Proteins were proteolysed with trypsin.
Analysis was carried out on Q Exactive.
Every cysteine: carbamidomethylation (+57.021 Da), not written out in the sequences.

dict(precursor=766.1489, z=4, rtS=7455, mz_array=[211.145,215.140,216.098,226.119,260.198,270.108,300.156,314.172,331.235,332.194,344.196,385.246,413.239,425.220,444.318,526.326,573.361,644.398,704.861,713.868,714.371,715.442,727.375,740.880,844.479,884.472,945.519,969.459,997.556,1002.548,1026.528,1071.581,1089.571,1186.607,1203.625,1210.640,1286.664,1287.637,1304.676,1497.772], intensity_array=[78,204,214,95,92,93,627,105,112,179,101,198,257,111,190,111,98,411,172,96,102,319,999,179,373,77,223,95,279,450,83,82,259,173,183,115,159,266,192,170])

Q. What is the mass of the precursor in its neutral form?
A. It is 3060.566 Da, since (m/z − 1.00728) × 4 gives that value.

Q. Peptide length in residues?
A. Length: 29 residues.

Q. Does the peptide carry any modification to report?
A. Nope.

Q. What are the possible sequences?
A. LADLLVEHTFADTAFITNSGTEAAELAIK
Certainty: firm, 99%

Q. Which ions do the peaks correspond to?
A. int. IT at 215.140, int. TN at 216.098, y2 at 260.198, b3 at 300.156, int. AEL at 314.172, y3 at 331.235, a4 at 385.246, b4 at 413.239, y4 at 444.318, b5 at 526.326, y5 at 573.361, y6 at 644.398, b13-H2O++ at 704.861, b13++ at 713.868, b13++ iso1 at 714.371, y7 at 715.442, y8 at 844.479, y9 at 945.519, y10 at 1002.548, y20-H2O++ at 1026.528, y11-H2O at 1071.581, y11 at 1089.571, y12-NH3 at 1186.607, y12 at 1203.625, b11 at 1210.640, y13-H2O at 1286.664, y13-NH3 at 1287.637, y13 at 1304.676, b14 at 1497.772